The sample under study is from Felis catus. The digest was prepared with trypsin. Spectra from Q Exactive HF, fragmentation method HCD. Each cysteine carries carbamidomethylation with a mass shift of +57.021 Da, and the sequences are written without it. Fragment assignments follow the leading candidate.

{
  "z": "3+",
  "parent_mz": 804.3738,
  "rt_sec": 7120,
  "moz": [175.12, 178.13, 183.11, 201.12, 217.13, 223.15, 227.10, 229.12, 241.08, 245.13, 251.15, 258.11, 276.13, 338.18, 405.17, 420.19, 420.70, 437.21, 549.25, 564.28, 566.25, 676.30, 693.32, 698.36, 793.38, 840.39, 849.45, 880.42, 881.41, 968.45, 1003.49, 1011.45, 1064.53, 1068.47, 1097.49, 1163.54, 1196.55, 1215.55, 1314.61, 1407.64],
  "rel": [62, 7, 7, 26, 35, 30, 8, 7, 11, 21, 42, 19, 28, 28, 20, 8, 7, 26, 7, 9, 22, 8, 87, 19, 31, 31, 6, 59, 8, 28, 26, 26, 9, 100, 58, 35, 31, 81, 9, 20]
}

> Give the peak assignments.
* 175.12 = y(1)
* 183.11 = int(LS-18)
* 201.12 = int(LS)
* 223.15 = a(2)
* 227.10 = int(PE)
* 229.12 = int(EV)
* 251.15 = b(2)
* 258.11 = int(QE)
* 276.13 = int(FQ)
* 338.18 = b(3)
* 420.19 = y(3)-17
* 420.70 = b(7)(2+)
* 437.21 = y(3)
* 549.25 = b(9)(2+)
* 564.28 = b(5)
* 566.25 = y(4)
* 676.30 = y(5)-18
* 693.32 = b(6)
* 793.38 = y(6)
* 840.39 = b(7)
* 880.42 = y(7)
* 968.45 = b(8)
* 1011.45 = y(8)
* 1068.47 = y(9)
* 1097.49 = b(9)
* 1196.55 = b(10)
* 1215.55 = y(10)
* 1314.61 = y(11)

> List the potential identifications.
- HLSPEEFQEVFGMSVQEFDR: confident, 99%

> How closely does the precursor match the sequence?
Using the theoretical m/z of 804.3706, one obtains an error of +4.0 ppm.

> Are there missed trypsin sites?
No site was missed.

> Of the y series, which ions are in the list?
y1, y3, y4, y6, y7, y8, y9, y10 and y11.

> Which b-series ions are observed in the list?
b2, b3, b5, b6, b7, b8, b9 and b10.